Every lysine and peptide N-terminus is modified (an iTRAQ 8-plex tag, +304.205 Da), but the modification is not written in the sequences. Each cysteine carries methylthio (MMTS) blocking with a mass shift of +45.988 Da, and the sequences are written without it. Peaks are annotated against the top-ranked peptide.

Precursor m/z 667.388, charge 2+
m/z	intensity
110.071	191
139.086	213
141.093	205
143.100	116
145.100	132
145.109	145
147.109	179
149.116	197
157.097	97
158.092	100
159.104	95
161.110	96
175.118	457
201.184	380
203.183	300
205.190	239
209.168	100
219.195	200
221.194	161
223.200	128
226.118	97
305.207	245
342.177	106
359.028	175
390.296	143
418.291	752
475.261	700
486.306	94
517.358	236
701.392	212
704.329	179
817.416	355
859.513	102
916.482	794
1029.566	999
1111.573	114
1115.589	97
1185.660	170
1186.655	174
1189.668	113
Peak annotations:
y9 916.48
b1 418.29
y5 475.26
y1 175.12
y8 817.42
b2 517.36
y7 704.33
a1 390.30
b5 859.51
y1-NH3 158.09
Best hit: IVINDSGGVR - confident
PTMs: only the fixed ones; Intensity explained: 40%; Specificity: one end was not made by the enzyme; Order taken from the database: N4-D5, S6-V9

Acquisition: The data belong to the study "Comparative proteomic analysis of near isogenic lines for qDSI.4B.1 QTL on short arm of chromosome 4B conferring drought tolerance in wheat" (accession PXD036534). The sample originates from Triticum aestivum. Experimental condition: strain: near-isogenic line pair qDSI.4B.1-8; material: flag leaf; time: 7 days after anthesis; fraction: 8. Digest: trypsin. Instrument | Q Exactive HF.